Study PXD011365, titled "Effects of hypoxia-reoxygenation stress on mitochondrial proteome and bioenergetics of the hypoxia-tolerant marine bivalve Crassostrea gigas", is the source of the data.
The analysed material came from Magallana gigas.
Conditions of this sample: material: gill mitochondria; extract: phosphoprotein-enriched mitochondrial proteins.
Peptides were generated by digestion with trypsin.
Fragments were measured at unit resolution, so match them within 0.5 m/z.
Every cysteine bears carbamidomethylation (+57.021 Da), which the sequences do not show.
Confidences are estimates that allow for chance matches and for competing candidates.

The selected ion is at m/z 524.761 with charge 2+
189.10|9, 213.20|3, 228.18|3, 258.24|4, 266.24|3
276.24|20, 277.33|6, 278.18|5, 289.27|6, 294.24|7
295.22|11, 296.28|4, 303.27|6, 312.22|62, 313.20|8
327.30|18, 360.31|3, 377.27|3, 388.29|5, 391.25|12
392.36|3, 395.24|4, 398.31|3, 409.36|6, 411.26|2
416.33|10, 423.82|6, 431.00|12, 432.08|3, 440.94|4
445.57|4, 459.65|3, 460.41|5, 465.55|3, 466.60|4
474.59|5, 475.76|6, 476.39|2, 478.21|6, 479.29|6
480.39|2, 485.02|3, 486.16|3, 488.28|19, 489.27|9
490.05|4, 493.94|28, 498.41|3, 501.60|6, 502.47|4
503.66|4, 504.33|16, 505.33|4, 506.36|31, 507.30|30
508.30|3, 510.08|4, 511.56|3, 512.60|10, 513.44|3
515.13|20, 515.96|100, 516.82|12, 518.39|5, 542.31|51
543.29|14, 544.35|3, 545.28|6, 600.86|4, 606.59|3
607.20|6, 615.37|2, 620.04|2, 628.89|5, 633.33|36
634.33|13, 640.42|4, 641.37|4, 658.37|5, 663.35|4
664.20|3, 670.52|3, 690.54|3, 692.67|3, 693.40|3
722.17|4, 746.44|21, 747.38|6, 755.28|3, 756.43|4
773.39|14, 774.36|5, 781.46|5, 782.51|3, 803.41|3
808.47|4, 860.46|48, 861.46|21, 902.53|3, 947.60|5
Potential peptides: {"TSNLELDEK": "99%"}
Mods: none; Formula: C43H73N11O19; Calculated monoisotopic mass: 1047.5084 Da; Matched intensity: 41%; Bond coverage: 8 of 8; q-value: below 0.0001
Fragment ions: 189.10 (b2), 258.24 (y2-H2O), 276.24 (y2), 303.27 (b3), 391.25 (y3), 392.36 (y3 M+1), 398.31 (b4-H2O), 416.33 (b4), 431.00 (y7 2+), 504.33 (y4), 505.33 (y4 M+1), 515.96 (parent-H2O 2+), 545.28 (b5), 615.37 (y5-H2O), 633.33 (y5), 634.33 (y5 M+1), 640.42 (b6-H2O), 658.37 (b6), 746.44 (y6), 747.38 (y6 M+1), 756.43 (b7-NH3), 773.39 (b7), 774.36 (b7 M+1), 860.46 (y7), 861.46 (y7 M+1), 902.53 (b8), 947.60 (y8)